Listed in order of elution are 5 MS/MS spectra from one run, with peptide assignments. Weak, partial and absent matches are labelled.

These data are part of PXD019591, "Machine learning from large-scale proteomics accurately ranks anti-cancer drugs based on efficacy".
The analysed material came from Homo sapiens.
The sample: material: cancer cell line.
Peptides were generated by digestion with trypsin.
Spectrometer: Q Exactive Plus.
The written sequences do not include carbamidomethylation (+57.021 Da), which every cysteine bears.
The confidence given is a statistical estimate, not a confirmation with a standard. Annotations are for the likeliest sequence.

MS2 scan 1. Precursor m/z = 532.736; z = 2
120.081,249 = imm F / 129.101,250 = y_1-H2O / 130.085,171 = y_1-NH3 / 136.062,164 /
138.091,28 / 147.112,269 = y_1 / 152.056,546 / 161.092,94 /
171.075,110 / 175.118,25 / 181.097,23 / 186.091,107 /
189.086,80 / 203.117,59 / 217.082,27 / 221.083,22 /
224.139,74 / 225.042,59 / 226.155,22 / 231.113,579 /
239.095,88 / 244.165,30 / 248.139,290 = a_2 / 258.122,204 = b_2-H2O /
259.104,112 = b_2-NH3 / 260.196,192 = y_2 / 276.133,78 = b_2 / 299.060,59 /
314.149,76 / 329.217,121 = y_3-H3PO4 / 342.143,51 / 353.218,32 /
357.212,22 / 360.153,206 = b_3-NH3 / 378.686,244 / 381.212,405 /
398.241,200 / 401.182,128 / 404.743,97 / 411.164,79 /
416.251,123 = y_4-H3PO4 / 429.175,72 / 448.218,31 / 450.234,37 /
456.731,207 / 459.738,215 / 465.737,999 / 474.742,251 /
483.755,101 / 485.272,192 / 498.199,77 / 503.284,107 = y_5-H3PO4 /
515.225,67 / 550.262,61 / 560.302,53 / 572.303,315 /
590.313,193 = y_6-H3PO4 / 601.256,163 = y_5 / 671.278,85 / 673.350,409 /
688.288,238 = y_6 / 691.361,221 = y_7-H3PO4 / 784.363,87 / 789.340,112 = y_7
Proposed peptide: QFTSSSS[Phospho]IK
Estimated probability: 80%
Lower-ranked matches: QFTSSS[Phospho]SIK (15%)
Protein match: Keratin, type I cytoskeletal 17 (KRT17, Q04695); Taxon: Homo sapiens; Measured neutral mass: 1063.457 Da

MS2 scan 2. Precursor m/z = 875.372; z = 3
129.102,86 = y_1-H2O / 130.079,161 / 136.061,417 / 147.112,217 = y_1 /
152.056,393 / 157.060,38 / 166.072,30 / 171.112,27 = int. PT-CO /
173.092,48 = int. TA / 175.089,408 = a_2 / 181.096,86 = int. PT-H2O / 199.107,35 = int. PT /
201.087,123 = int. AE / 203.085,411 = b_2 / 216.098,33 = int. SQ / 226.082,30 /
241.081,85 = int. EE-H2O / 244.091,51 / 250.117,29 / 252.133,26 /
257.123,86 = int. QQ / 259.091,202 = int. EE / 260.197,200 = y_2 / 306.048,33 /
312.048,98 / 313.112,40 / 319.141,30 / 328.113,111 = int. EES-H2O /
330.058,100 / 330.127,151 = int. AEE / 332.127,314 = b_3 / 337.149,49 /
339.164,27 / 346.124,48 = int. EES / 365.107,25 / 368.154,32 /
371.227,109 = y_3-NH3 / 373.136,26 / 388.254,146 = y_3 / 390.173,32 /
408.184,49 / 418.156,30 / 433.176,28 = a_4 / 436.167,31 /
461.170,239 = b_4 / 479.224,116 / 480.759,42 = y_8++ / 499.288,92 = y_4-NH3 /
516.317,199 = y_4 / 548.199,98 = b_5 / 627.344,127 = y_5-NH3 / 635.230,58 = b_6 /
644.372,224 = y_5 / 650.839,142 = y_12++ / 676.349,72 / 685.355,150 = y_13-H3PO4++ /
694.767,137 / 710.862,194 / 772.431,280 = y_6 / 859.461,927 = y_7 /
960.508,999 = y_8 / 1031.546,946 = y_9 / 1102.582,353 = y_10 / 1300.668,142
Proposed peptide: MAEESSSSSSSSS[Phospho]PTAATSQQQQLK
Estimated probability: 85%
Lower-ranked matches: anything else (15%)
Calculated mass: 2623.0956 Da; Share of listed intensity explained: 76%; Protein match: Cullin-4B (CUL4B, Q13620); Taxon: Homo sapiens; Measured neutral mass: 2623.094 Da; Residues whose order the peaks leave open: M1-A2, S7-S13, P14-T15

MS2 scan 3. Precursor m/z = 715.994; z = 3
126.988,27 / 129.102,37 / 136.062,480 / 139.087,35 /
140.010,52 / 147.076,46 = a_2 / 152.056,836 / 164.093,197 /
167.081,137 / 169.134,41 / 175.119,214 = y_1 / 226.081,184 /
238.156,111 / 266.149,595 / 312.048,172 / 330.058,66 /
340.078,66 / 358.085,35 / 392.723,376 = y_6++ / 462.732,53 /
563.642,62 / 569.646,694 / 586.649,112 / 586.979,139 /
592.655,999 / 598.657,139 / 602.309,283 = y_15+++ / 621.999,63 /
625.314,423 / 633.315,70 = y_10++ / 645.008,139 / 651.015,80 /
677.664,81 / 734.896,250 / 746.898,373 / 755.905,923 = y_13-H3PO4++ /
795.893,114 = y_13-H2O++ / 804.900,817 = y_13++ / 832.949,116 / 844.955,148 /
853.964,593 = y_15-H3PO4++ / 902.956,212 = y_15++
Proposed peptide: SSS[Phospho]PVTELASRS[Phospho]PIRQDR
Estimated probability: 50%
Lower-ranked matches: S[Phospho]SSPVTELASRS[Phospho]PIRQDR (20%); SS[Phospho]SPVTELASRS[Phospho]PIRQDR (5%); anything else (25%)
Measured neutral mass: 2144.960 Da

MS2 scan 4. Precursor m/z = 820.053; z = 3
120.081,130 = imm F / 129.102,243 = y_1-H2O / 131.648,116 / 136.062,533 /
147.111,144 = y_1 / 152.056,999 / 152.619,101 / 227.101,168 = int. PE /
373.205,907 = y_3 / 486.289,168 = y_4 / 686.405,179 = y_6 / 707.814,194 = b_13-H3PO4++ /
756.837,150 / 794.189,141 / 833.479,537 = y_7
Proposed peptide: KIEEAM[Oxidation]DGSET[Phospho]PQLFTVLPEK
Estimated probability: 70%
Lower-ranked matches: KIEEAM[Oxidation]DGS[Phospho]ETPQLFTVLPEK (20%)
Protein match: Splicing factor 3B subunit 2 (SF3B2, Q13435); Taxon: Homo sapiens; Measured neutral mass: 2457.137 Da

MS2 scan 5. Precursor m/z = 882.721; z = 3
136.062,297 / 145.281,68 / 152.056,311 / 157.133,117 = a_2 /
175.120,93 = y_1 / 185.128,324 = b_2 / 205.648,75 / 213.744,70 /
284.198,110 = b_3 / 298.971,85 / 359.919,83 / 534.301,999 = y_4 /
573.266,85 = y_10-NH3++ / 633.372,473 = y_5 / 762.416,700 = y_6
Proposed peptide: ALVLELCCNDES[Phospho]GEDVEVPYVR
Estimated probability: 90%
Calculated mass: 2645.1390 Da; Share of listed intensity explained: 75%; Protein match: Ubiquitin-like modifier-activating enzyme 1 (UBA1, P22314); Taxon: Homo sapiens; Measured neutral mass: 2645.141 Da; Residues whose order the peaks leave open: A1-L2, L4-V16, P19-V21